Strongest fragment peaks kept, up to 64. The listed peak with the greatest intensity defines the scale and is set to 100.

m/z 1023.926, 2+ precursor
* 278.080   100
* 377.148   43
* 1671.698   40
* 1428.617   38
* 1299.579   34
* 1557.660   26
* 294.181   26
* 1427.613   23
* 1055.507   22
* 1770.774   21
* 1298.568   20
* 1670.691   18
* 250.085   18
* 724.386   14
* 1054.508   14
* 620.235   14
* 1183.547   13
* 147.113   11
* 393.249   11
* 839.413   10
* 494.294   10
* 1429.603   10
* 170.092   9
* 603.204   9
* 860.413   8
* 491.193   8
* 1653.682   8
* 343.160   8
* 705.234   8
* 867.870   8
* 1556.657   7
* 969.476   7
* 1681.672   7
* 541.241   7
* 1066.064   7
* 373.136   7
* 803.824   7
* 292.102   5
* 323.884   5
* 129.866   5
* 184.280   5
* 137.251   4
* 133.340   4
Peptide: NM(diox)VNEEDESQDTETVFK
Match confidence: high, 85%
Competing matches: none
Chemical formula: C82H127N21O38S
Calculated monoisotopic mass: 2045.8372 Da
Intensity explained: 63%
Bonds covered: 13 of 16
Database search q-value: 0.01
Interpreted peaks: [(147.113, "y1"), (250.085, "a2"), (278.080, "b2"), (294.181, "y2"), (343.160, "int VNE"), (373.136, "int NEE"), (377.148, "b3"), (393.249, "y3"), (491.193, "b4"), (494.294, "y4"), (603.204, "b5-NH3"), (620.235, "b5"), (724.386, "y6"), (839.413, "y7"), (1054.508, "y9"), (1183.547, "y10"), (1298.568, "y11"), (1427.613, "y12"), (1428.617, "y12 iso1"), (1556.657, "y13"), (1653.682, "y14-NH3"), (1670.691, "y14")]

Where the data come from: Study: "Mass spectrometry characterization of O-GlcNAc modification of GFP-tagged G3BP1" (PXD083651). The study's record names Homo sapiens and Rattus norvegicus. The study asks whether O-GlcNAcylation regulates stress granule formation in cardiomyocytes through the stress granule scaffold G3BP1. EGFP-tagged human G3BP1 was expressed in rat H9c2 cardiac cells, affinity purified, and the gel band was analysed by LC-MS/MS to map O-GlcNAc sites. Sample conditions: strain: H9c2; material: cardiomyoblast cells, GFP-Trap eluate gel band; genotype: overexpression of human EGFP-G3BP1 (adenovirus); dose: MOI 50; time: 24 h after transduction; medium: DMEM with 10% fetal bovine serum; extract: GFP-Trap pull-down, in-gel trypsin digest; fraction: gel bands a-b (~79 kDa doublet). The sample was digested using trypsin. MS2 spectra: HCD, acquired on Orbitrap Fusion Lumos.